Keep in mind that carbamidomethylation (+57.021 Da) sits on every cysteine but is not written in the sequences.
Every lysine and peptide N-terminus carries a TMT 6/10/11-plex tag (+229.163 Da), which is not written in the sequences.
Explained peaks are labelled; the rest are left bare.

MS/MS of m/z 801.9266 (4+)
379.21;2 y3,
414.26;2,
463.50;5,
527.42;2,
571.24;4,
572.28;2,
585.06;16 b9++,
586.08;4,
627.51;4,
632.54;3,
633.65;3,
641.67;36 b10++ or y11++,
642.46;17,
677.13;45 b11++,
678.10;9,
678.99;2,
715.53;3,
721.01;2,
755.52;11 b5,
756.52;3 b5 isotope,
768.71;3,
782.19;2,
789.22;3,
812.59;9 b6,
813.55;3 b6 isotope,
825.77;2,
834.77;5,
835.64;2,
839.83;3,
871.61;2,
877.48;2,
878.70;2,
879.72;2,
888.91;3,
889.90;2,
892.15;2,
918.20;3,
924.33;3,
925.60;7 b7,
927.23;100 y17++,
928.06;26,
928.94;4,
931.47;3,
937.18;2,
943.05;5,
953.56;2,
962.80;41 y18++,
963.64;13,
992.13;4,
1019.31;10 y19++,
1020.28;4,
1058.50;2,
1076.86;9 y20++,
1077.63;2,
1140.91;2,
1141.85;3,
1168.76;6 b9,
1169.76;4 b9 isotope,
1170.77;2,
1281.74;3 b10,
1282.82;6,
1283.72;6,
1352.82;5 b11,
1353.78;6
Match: ILEAVGLQDIAPSPAAFPNFEDSTLFGR
Estimated probability: 99%
Error: +2.1 ppm | Matched intensity: 62% | Bond coverage: 8 of 27 | Taxon: Homo sapiens | Neutral mass: 3203.677 Da

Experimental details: The sample was prepared from Homo sapiens. Proteolytic enzyme: trypsin. Mass spectrometer: Orbitrap Fusion. Fragmentation method: CID. Fragments were measured at unit resolution, so match them within 0.5 m/z.